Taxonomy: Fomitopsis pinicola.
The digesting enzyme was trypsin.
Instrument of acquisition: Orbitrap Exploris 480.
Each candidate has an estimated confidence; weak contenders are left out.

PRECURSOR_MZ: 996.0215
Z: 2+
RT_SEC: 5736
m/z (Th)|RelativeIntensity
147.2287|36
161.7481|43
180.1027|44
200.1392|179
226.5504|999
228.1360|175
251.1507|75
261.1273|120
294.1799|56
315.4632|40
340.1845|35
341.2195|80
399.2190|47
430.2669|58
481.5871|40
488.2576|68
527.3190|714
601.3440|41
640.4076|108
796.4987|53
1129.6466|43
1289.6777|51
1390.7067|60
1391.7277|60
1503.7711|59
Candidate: NIIM[+15.9949]LTC[+57.0215]DAFGVLPPVSK (99%)
Formula: C89H147N21O26S2 | Calculated mass: 1990.0268 Da | Precursor error: +0.8 ppm | Matched intensity: 55% | Cleavages seen: 10 of 17 | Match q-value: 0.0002 | Stretches of unproven order: N1-I2, D8-F10, G11-V12, P15-K18
Ion assignments:
200.1392,a2
228.1360,b2
261.1273,int(IM[+15.9949])
341.2195,b3
430.2669,y4
488.2576,b4
527.3190,y5
601.3440,b5
640.4076,y6
796.4987,y8
1129.6466,y11
1289.6777,y12
1390.7067,y13
1503.7711,y14